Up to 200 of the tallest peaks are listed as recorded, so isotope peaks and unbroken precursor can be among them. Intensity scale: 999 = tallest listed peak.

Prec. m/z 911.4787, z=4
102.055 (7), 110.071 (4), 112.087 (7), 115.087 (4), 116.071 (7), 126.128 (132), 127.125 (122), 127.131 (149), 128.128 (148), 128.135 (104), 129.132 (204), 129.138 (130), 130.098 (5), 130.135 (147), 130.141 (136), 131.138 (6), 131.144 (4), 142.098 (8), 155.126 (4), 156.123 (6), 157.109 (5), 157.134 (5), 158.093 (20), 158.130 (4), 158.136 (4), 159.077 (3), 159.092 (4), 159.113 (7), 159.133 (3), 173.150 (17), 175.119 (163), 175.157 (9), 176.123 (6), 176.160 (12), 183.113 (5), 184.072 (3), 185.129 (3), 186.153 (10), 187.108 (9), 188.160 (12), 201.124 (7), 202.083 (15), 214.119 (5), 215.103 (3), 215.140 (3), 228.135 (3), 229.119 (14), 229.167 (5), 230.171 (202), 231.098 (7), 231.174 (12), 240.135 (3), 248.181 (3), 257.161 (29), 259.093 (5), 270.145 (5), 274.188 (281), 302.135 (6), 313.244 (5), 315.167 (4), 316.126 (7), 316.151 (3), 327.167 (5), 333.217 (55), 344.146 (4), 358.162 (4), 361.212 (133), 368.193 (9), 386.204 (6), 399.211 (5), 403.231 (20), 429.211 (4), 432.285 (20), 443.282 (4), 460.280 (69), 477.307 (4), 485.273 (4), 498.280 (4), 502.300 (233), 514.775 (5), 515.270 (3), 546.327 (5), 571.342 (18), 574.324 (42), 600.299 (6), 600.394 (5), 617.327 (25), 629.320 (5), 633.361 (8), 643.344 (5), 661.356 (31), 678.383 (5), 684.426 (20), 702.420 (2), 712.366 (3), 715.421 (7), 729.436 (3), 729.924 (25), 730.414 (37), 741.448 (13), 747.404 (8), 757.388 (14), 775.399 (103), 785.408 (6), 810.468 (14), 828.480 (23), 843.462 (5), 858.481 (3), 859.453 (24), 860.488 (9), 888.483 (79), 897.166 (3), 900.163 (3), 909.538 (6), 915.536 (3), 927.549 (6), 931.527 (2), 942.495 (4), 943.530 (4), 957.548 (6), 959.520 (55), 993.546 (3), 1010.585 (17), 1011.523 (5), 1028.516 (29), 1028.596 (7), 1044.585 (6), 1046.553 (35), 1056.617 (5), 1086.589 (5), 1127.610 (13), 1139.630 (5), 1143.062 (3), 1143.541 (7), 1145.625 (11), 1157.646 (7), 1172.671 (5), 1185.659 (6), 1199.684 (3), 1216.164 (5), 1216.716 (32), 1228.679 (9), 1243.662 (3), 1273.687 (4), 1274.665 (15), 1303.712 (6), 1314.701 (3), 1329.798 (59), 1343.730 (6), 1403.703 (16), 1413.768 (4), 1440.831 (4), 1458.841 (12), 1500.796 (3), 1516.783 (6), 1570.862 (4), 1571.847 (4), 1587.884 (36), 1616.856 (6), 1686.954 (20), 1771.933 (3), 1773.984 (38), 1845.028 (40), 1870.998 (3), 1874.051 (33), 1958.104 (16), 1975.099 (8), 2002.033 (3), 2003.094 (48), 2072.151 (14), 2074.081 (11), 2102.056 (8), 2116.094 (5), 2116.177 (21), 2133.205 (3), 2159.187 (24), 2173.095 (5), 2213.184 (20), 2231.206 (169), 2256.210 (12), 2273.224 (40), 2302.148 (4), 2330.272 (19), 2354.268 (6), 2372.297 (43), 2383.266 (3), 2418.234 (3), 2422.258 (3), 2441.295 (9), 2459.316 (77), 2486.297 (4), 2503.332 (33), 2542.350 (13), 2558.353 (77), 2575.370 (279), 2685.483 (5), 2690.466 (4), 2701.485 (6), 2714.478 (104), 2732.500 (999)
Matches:
- (tmt)-VNQIGSVTEAIQAC(cam)K(tmt)LAQEN(deam)GWGVMVSHR selected as M+1: 55%
Annotation: 102.055 = E immonium, 110.071 = H immonium, 112.087 = R-NH3 immonium, 126.128 = tag reporter, 127.125 = tag reporter, 127.131 = tag reporter, 128.128 = tag reporter, 128.135 = tag reporter, 129.132 = tag reporter, 129.138 = tag reporter, 130.135 = tag reporter, 130.141 = tag reporter, 131.138 = tag reporter, 131.144 = tag reporter, 157.109 = y1-H2O, 158.093 = y1-NH3, 159.092 = W immonium, 175.119 = y1, 176.123 = y1 13C, 230.171 = cleaved tag, 231.174 = cleaved tag 13C, 315.167 = y5(2+), 399.211 = y3, 443.282 = b2, 498.280 = y4, 571.342 = b3, 629.320 = y5, 684.426 = b4, 741.448 = b5, 785.408 = y7, 810.468 = b6-H2O, 828.480 = b6, 909.538 = b7-H2O, 927.549 = b7, 1010.585 = b8-H2O, 1028.516 = y9, 1028.596 = b8, 1139.630 = b9-H2O, 1143.541 = y10, 1157.646 = b9, 1185.659 = b18(2+), 1228.679 = b10, 2102.056 = y16, 2173.095 = y17

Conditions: The biological material was derived from Homo sapiens. Sample details: strain: iPSC line with NKX2-1 GFP and SFTPC tdTomato reporters; material: iPSC-derived alveolar epithelial type 2 cells; genotype: doxycycline-inducible KRAS G12D in AAVS1; extract: whole proteome; tmt mix: doxycycline vs vehicle. The protein sample was treated with trypsin for digestion. Instrument: Q Exactive HF-X. Fragments with a clear isotope pattern were recalculated as singly charged ions.